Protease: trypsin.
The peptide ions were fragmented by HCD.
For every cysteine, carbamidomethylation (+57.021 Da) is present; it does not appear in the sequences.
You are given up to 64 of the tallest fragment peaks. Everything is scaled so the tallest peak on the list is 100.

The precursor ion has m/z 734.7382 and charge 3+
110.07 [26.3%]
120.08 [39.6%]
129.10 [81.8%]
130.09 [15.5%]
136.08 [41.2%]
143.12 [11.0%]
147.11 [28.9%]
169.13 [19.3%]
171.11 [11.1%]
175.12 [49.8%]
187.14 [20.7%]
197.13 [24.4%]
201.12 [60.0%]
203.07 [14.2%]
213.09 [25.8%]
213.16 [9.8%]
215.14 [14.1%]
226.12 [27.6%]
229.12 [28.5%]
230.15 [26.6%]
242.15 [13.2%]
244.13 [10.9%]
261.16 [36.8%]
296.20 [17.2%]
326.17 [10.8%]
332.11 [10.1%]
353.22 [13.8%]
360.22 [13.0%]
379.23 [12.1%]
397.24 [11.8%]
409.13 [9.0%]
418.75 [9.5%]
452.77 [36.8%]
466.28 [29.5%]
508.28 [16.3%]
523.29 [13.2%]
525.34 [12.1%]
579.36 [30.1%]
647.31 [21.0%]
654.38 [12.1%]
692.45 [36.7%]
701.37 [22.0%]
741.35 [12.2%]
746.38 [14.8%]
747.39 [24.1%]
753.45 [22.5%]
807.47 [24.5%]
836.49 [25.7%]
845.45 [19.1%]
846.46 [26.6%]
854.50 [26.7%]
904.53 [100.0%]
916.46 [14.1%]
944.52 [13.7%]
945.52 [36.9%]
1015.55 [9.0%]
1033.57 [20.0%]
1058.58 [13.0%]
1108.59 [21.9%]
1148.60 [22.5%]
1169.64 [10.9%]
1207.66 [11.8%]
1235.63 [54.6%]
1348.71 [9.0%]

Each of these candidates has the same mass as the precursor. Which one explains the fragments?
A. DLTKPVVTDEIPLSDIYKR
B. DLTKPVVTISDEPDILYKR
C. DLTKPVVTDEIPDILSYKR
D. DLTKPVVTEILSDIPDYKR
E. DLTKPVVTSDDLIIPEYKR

Best fit: B
Ion types: b and y; matched: 8 for A, 16 for B, 7 for C, 7 for D and 7 for E.

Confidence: 99%
Marked peaks:
136.08,imm(Y)
169.13,internal-PV-CO
175.12,y1
187.14,internal-LT-CO
197.13,internal-PV
201.12,a2
203.07,internal-SD
213.09,internal-PD
215.14,internal-LT
229.12,b2
230.15,internal-TK
296.20,internal-PVV
326.17,internal-PDI
332.11,internal-SDE
397.24,internal-PVVT
418.75,b8-H2O++
452.77,y7++
466.28,y3
508.28,y8-H2O++
579.36,y4
654.38,b6
692.45,y5
753.45,b7
807.47,y6
836.49,b8-H2O
854.50,b8
904.53,y7
1015.55,y8-H2O
1033.57,y8
1148.60,y9
1169.64,b11
1235.63,y10
1348.71,y11